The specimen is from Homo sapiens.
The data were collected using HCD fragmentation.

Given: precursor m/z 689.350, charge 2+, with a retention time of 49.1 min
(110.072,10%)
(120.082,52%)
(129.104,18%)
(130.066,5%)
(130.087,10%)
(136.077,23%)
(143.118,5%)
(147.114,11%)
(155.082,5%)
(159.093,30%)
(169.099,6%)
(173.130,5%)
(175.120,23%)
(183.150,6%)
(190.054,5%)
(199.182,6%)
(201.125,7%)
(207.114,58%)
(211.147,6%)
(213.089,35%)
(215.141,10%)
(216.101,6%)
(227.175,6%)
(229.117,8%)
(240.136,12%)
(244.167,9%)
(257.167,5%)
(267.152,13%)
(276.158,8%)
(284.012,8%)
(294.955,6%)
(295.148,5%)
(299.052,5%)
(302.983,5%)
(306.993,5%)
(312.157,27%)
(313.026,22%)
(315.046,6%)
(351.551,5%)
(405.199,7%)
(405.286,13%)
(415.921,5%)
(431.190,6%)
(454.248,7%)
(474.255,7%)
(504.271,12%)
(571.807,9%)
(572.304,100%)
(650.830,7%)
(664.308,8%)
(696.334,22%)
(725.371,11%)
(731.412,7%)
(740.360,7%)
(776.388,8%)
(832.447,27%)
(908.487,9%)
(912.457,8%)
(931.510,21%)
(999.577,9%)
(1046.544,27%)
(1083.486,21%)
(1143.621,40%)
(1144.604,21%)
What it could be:
1) SFPDVTNIVQ[+0.9840]EK: probable
Modified residues: deamidation on Q10
Theoretical neutral mass: 1376.6824 Da
Explained intensity: 41%
Protein: Dynein axonemal assembly factor 11 (DNAAF11, Q86X45)
Location: 424-435
Species: Homo sapiens
Measured neutral mass: 1376.685 Da
Residues the ladder does not order: S1-F2, T6-I8
Annotation: imm F = 120.082, y1-H2O = 129.104, y1-NH3 = 130.087, y1 = 147.114, a2 = 207.114, y2 = 276.158, internal-PDV = 312.157, y3 = 405.199, y4 = 504.271, y10^2 = 572.304, y7 = 832.447, y8 = 931.510, y9 = 1046.544